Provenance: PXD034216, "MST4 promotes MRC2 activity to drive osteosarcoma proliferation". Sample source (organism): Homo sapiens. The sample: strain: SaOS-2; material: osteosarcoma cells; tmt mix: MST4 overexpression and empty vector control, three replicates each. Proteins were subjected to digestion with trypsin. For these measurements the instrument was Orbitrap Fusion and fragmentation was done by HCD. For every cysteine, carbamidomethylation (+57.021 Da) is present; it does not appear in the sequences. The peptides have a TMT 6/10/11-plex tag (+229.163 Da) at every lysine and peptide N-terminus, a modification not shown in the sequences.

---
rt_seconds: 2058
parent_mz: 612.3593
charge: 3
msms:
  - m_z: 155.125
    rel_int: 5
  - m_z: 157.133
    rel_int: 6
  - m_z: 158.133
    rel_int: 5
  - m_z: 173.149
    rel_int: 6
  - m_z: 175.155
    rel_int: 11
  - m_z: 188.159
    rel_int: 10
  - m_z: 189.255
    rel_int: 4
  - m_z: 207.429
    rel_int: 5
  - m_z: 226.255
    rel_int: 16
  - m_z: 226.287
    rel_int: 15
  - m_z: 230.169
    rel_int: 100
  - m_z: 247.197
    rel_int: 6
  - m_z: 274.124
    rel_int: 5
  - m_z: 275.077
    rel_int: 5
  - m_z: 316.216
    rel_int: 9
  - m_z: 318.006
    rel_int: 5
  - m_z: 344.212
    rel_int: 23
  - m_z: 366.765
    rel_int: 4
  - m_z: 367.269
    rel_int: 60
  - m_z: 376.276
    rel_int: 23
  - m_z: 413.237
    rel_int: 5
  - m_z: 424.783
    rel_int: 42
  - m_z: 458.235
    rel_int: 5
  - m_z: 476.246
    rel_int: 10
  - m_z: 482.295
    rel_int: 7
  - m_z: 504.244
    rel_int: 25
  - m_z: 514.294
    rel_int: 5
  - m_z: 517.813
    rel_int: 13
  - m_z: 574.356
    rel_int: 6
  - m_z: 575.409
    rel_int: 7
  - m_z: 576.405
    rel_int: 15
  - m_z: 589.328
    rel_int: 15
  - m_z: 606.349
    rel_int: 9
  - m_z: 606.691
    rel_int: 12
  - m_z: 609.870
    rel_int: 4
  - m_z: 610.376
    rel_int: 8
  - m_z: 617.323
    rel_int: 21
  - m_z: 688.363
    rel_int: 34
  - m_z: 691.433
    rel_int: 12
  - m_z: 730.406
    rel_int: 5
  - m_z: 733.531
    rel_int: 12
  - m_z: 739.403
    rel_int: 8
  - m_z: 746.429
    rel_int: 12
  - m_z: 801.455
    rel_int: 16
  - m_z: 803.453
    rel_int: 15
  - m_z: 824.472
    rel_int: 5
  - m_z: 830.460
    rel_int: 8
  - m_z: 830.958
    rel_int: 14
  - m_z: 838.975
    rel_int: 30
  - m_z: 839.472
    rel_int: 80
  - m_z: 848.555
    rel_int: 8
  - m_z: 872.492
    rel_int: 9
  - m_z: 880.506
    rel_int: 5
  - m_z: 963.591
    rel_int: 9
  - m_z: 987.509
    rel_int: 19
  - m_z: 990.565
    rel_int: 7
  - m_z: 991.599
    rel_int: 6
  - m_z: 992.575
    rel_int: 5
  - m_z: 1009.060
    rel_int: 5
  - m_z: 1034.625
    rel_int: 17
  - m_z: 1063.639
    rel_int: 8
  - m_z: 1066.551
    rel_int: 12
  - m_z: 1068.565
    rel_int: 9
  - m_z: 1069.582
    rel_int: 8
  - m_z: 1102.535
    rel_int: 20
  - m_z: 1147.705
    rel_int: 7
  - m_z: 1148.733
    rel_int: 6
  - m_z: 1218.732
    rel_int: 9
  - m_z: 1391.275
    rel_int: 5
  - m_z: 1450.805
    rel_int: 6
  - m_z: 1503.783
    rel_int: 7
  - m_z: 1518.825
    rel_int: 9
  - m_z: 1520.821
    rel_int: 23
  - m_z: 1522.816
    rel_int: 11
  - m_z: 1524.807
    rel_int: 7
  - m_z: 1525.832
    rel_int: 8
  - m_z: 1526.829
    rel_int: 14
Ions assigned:
  376.276 y1
  733.531 y2
  367.269 y2²⁺
  848.555 y3
  424.783 y3²⁺
  963.591 y4
  482.295 y4²⁺
  1034.625 y5
  517.813 y5²⁺
  1147.705 y6
  574.356 y6²⁺
  1218.732 y7
  609.870 y7²⁺
  746.429 y9²⁺
  344.212 b1
  504.244 b2
  617.323 b3
  688.363 b4
  801.455 b5
  872.492 b6
  987.509 b7
  1102.535 b8
  730.406 b9²⁺
  316.216 a1
  476.246 a2
  589.328 a3
  606.349 precursor-H2O³⁺
  606.691 precursor-NH3³⁺
  230.169 cleaved tag
Best candidate: NCLALADDKK
Conf.: 99%
Modified residues: only the fixed ones; Chemical formula: C71[13C]12H142N17[15N]3O23S; Calculated monoisotopic mass: 1834.0591 Da; Error: -1.7 ppm; Matched intensity: 54%; Bond coverage: 9 of 9; Protein: Core histone macro-H2A.1 (MACROH2A1, O75367); Location: 293-302; Species: Homo sapiens; Precursor neutral mass: 1834.056 Da; Order taken from the database: none